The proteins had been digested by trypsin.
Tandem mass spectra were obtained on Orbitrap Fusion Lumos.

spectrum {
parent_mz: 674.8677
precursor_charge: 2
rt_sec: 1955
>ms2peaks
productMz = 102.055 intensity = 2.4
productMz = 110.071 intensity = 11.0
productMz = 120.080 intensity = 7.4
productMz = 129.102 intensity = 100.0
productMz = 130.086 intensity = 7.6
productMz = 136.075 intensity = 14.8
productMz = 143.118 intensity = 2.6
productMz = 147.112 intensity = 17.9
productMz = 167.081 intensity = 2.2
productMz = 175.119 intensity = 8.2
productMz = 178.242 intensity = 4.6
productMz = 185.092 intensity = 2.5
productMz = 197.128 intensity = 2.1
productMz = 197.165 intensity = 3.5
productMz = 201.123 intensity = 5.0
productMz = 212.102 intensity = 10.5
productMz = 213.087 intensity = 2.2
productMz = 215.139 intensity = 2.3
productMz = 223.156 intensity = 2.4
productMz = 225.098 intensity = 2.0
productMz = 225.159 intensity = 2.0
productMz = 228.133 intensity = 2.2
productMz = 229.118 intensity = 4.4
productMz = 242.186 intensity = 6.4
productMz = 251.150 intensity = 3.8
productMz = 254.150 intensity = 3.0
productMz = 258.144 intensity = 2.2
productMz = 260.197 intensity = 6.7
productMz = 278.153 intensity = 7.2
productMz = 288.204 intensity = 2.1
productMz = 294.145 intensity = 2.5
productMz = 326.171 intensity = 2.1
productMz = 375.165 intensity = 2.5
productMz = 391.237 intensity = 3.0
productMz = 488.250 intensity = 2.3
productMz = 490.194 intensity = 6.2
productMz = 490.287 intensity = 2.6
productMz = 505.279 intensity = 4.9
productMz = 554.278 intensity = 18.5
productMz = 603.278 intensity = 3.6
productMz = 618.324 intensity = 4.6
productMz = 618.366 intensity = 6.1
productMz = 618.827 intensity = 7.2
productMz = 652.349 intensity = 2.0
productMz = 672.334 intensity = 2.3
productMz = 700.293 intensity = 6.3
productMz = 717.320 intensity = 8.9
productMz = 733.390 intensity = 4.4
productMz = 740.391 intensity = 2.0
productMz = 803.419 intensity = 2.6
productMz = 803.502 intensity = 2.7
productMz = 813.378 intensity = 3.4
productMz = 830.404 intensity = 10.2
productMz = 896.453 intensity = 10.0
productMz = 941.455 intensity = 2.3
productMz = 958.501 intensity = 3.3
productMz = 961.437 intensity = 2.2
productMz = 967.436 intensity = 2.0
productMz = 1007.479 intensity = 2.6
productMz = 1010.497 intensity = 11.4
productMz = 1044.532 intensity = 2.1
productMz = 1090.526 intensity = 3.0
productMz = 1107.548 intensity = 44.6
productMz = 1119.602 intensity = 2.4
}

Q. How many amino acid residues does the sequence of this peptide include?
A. Peptide length = 11 residues.

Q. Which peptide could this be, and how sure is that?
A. IKPNYDLNIMK (0.99)

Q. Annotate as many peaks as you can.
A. 147.112 = y1 | 278.153 = y2 | 391.237 = y3 | 505.279 = y4 | 618.366 = y5 | 733.390 = y6 | 896.453 = y7 | 1010.497 = y8 | 1107.548 = y9 | 554.278 = y9(2+) | 618.324 = y10(2+) | 242.186 = b2 | 958.501 = b8 | 129.102 = y1-H2O | 130.086 = y1-NH3 | 488.250 = y4-NH3 | 1090.526 = y9-NH3 | 225.159 = b2-NH3 | 375.165 = internal PNY | 490.194 = internal PNYD | 603.278 = internal PNYDL | 717.320 = internal PNYDLN | 136.075 = immonium Y

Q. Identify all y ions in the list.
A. y1, y2, y3, y4, y5, y6, y7, y8, y9 and y10.

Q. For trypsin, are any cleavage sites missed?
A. Zero missed sites.

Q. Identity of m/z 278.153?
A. m/z 278.153 is y2: the last 2 residues (MK), charge 1+.

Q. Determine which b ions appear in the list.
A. b2 and b8.